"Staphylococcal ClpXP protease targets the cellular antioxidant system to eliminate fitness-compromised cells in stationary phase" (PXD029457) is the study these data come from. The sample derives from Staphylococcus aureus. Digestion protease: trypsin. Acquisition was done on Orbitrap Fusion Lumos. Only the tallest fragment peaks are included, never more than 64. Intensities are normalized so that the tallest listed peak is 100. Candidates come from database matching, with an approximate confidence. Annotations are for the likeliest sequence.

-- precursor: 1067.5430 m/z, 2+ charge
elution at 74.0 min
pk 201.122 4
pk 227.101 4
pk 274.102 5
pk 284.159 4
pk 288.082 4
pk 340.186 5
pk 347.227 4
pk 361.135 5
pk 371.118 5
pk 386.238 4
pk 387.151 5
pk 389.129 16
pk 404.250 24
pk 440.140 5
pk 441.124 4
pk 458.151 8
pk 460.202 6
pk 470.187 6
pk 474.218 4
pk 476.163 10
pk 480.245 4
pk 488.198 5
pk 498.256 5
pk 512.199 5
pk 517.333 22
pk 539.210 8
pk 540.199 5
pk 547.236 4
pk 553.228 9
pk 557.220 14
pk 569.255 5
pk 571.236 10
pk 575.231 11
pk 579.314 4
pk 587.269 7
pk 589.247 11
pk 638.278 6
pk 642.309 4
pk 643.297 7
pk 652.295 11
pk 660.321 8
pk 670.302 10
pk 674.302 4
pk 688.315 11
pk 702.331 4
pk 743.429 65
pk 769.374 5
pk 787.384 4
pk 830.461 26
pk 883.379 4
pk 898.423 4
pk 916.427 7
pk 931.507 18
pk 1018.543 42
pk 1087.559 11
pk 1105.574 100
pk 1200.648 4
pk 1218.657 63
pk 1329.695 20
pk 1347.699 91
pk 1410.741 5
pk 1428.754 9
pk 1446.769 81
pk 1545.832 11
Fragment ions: y3 (347.227) | y4 (404.250) | y5 (517.333) | y7 (743.429) | y8 (830.461) | y9 (931.507) | y10 (1018.543) | y11 (1105.574) | y12 (1218.657) | y13 (1347.699) | y14 (1446.769) | y15 (1545.832) | b2 (201.122) | b5 (474.218) | b6 (589.247) | b7 (688.315) | b8 (787.384) | b9 (916.427) | y4-H2O (386.238) | y11-H2O (1087.559) | y12-H2O (1200.648) | y13-H2O (1329.695) | y14-H2O (1428.754) | b3-H2O (284.159) | b6-H2O (571.236) | b7-H2O (670.302) | b8-H2O (769.374) | b9-H2O (898.423) | a7 (660.321) | internal PE (227.101) | internal TGD (274.102) | internal GDD (288.082) | internal PEI (340.186) | internal STGD (361.135) | internal GDDV (387.151) | internal TGDD (389.129) | internal PEIGT (498.256)
Plausible peptides:
- LSTGDDVVELSSTSPEIGTVK: near certain, 99%
Modified residues: none | Molecular formula: C90H152N22O37 | Monoisotopic mass: 2133.0689 Da | Share of listed intensity explained: 81% | Observed mass: 2133.071 Da | Residues the ladder does not order: L1-S2, T3-D5, P15-E16, T19-K21